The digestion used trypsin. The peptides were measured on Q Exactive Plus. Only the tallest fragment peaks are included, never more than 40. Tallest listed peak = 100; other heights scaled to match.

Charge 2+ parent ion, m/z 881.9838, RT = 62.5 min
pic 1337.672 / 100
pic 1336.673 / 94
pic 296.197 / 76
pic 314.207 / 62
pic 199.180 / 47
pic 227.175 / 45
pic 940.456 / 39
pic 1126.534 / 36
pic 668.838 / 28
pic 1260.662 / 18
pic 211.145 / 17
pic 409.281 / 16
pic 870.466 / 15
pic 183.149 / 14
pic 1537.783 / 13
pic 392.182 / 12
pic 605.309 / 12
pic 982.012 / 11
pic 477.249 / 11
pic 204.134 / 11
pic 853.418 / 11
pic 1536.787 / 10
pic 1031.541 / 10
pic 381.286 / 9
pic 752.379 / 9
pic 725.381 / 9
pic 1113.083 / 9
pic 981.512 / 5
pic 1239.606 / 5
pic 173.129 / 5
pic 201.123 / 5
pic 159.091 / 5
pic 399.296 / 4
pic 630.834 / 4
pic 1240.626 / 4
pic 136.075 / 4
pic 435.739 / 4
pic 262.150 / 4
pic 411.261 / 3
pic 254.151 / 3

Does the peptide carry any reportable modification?
Yes, the peptide has carbamidomethylation on C12.

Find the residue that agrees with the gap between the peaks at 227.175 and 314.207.
The spacing comes out at 87.032. That corresponds to serine (S), residue mass 87.032.

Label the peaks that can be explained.
204.134 y2+ +GK, 477.249 y4+ +C[+57.0215]L, 605.309 y5+ +Q, 752.379 y6+ +F, 853.418 y7+ +T, 940.456 y8+ +S, 1126.534 y9+ +W, 1336.673 y11+ +PL, 668.838 y11++, 725.381 y12++ +L, 1536.787 y13+ +S, 227.175 b2+ +LI, 314.207 b3+ +S, 296.197 b3-H2O+, 409.281 b4-H2O+, 199.180 a2+, 173.129 internal-IS-CO, 183.149 internal-LP-CO, 201.123 internal-IS, 211.145 internal-LP, 411.261 internal-ISLP, 159.091 imm W, 1337.672 y11+ isotope, 1537.783 y13+ isotope

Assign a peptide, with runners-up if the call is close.
LISLPLWSTFQC[+57.0215]LGK
Confidence in the match: high

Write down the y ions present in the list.
y2, y4, y5, y6, y7, y8, y9, y11, y12 and y13.

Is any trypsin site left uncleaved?
There are none.